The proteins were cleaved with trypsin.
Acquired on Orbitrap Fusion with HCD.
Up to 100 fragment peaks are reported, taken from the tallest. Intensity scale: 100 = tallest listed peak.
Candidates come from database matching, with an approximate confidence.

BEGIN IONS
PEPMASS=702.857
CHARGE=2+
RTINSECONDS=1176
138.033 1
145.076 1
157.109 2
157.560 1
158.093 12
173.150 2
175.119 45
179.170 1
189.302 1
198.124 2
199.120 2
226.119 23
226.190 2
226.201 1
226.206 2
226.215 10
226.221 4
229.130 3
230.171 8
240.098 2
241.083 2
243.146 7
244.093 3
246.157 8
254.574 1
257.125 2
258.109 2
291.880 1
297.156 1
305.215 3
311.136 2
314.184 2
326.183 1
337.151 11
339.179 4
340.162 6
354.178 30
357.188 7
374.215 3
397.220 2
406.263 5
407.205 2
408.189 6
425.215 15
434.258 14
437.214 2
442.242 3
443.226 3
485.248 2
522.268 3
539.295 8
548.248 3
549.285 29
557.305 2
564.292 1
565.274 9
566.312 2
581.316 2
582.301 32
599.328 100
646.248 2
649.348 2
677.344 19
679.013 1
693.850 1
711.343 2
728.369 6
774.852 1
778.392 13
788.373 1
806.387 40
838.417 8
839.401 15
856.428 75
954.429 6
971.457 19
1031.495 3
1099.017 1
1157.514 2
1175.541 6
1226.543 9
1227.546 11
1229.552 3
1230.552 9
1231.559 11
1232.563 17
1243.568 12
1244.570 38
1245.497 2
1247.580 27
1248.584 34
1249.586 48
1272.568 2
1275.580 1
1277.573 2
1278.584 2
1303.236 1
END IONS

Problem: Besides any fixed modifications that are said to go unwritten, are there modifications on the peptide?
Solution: Yes, the following: a TMTpro tag on the N-terminus.

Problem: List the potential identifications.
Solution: (tmtpro)-EDQEPQQAR (prob. 99%)

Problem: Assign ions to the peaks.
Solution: y1-H2O at 157.109, y1-NH3 at 158.093, y1 at 175.119, internal PQ-CO at 198.124, internal PQ at 226.119, y2-NH3 at 229.130, internal QE-H2O at 240.098, internal DQ at 244.093, y2 at 246.157, internal QQ at 257.125, internal QE at 258.109, cleaved tag at 305.215, internal PQQ at 354.178, y3-NH3 at 357.188, y3 at 374.215, a1 at 406.263, internal PQQA at 425.215, b1 at 434.258, y4-NH3 at 485.248, b2 at 549.285, y5-NH3 at 582.301, y5 at 599.328, a3 at 649.348, b3 at 677.344, prec-H2O²⁺ at 693.850, y6-NH3 at 711.343, y6 at 728.369, a4 at 778.392, b4-H2O at 788.373, b4 at 806.387, y7-H2O at 838.417, y7-NH3 at 839.401, y7 at 856.428, y8-NH3 at 954.429, y8 at 971.457, b6 at 1031.495

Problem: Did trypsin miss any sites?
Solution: It has none.

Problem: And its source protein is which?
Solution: RING-type E3 ubiquitin transferase (Pja1, A0A8I6AEG5), residues 390 to 398.

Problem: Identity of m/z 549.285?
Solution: m/z 549.285 is identified as b2, representing the first 2 residues (ED), charge 1+.

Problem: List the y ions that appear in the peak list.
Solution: y1, y2, y3, y5, y6, y7 and y8.